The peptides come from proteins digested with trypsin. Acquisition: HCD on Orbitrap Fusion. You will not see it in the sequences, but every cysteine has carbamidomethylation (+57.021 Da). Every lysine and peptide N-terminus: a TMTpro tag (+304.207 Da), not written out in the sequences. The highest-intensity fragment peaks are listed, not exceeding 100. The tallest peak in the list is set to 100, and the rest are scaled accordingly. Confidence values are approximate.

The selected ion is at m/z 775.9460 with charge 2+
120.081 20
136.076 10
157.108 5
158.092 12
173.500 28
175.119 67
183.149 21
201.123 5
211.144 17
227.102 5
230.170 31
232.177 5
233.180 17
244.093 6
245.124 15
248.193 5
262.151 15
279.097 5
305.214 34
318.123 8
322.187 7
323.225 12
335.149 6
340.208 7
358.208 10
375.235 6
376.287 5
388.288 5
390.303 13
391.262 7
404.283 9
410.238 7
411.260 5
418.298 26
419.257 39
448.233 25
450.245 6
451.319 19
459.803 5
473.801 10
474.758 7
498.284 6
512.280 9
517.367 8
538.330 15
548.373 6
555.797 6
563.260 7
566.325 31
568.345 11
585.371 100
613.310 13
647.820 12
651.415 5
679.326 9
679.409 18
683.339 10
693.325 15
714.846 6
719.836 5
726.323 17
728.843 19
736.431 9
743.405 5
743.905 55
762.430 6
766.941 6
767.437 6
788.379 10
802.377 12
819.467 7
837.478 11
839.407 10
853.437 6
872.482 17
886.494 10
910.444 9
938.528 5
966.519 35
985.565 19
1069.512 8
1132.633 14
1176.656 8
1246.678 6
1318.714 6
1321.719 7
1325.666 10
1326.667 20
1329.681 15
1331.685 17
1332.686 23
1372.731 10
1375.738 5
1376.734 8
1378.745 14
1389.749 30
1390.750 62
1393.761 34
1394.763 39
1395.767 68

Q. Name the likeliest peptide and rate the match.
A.
1) NFLGTEPIISR - 99%

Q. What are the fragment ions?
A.
175.119  y1+
262.151  y2+
375.235  y3+
585.371  y5+
872.482  y8+
985.565  y9+
1132.633  y10+
419.257  b1+
566.325  b2+
679.409  b3+
736.431  b4+
837.478  b5+
966.519  b6+
1176.656  b8+
157.108  y1-H2O+
158.092  y1-NH3+
245.124  y2-NH3+
358.208  y3-NH3+
568.345  y5-NH3+
819.467  b5-H2O+
391.262  a1+
538.330  a2+
651.415  a3+
938.528  a6+
766.941  precursor-H2O++
767.437  precursor-NH3++
411.260  int(PIIS)
120.081  imm(F)
305.214  tag ion

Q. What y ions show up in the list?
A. y1, y2, y3, y5, y8, y9 and y10.

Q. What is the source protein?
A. Semaphorin-4F (Sema4f, Q9Z143), residues 199 to 209.